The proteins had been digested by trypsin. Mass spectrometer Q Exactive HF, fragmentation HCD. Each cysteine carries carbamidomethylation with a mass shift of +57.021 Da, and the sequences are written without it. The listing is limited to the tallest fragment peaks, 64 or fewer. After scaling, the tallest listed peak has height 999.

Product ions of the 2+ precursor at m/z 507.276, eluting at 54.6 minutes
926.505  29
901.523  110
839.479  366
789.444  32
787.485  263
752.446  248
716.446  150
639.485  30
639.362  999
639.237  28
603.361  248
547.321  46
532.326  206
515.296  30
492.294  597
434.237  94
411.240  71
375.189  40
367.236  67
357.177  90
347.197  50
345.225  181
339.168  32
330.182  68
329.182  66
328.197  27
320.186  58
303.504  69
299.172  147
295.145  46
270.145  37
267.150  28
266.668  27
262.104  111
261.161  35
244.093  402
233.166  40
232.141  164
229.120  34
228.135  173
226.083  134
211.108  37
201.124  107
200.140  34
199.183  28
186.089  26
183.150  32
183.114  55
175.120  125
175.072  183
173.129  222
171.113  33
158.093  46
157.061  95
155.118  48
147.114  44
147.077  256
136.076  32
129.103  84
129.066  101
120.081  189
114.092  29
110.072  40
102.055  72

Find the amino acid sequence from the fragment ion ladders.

The neutral mass is 1012.537 Da for the 2+ precursor at m/z 507.276.

From the C-terminus, the y series, with water plus one proton (19.018) as its origin:
y1 175.120: +156.102 = R
y2 232.141: +57.021 = G
y3 345.225: +113.084 = L/I
y4 492.294: +147.069 = F
y5 639.362: +147.068 = F
y6 752.446: +113.084 = L/I
y7 839.479: +87.033 = S
y8 926.505: +87.026 = S
MH+ minus the last y ion: 87.04 = S

The b ions, taken from the N-terminus, build up from a proton (1.007):
b2 175.072: +174.065 = possibly S + S
b3 262.104: +87.032 = S
b4 375.189: +113.085 = L/I

Matched peptide: SSSLFFIGR. Calculated mass: 1012.534 Da. These steps cannot tell L from I.

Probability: 0.99
Ion assignments: Imm-F at 120.081 | a(2) at 147.077 | b(2)-H2O at 157.061 | y(1)-NH3 at 158.093 | int. IG at 171.113 | int. SL-CO at 173.129 | b(2) at 175.072 | y(1) at 175.120 | int. SL-H2O at 183.114 | int. SL at 201.124 | y(2) at 232.141 | int. LF-CO at 233.166 | b(3)-H2O at 244.093 | int. LF at 261.161 | b(3) at 262.104 | int. FF-CO at 267.150 | int. FF at 295.145 | y(5)^2+ at 320.186 | y(3)-NH3 at 328.197 | y(3) at 345.225 | b(4)-H2O at 357.177 | b(4) at 375.189 | y(7)-H2O^2+ at 411.240 | y(4) at 492.294 | y(5) at 639.362 | y(6) at 752.446 | y(7) at 839.479 | y(8) at 926.505